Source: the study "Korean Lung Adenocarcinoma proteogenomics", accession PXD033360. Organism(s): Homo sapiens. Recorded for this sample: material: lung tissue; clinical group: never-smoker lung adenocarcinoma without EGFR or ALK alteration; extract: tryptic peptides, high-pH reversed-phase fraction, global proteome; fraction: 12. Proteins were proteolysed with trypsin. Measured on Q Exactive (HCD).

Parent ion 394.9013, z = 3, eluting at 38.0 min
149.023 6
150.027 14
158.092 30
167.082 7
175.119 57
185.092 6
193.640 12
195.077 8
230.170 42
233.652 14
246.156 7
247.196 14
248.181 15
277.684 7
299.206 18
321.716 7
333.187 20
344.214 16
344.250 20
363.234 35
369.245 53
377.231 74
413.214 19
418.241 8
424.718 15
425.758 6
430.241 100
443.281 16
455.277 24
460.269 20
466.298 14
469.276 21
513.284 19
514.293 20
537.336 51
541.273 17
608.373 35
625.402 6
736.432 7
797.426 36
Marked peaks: 158.09 = y1-NH3+ | 167.08 = internal PS-H2O | 175.12 = y1+ | 185.09 = internal PS | 193.64 = b1++ | 230.17 = tag ion | 233.65 = b2-NH3++ | 246.16 = y2+ | 277.68 = b3++ | 333.19 = y3+ | 377.23 = b5++ | 413.21 = y4-NH3+ | 425.76 = b6++ | 430.24 = y4+ | 460.27 = b7-H2O++ | 466.30 = b2-NH3+ | 469.28 = b7++ | 537.34 = b3-NH3+ | 541.27 = y5-NH3+ | 608.37 = b4-NH3+ | 625.40 = b4+ | 736.43 = b5-NH3+ | 797.43 = y8+
Peptide call: [TMT6plex]-RPAAQPSAR
Confidence: 0.99
PTMs: a TMT 6/10/11-plex tag on the N-terminus
Calculated mass: 1181.6832 Da
Bonds covered: 7 of 8
Order taken from the database: P2-A3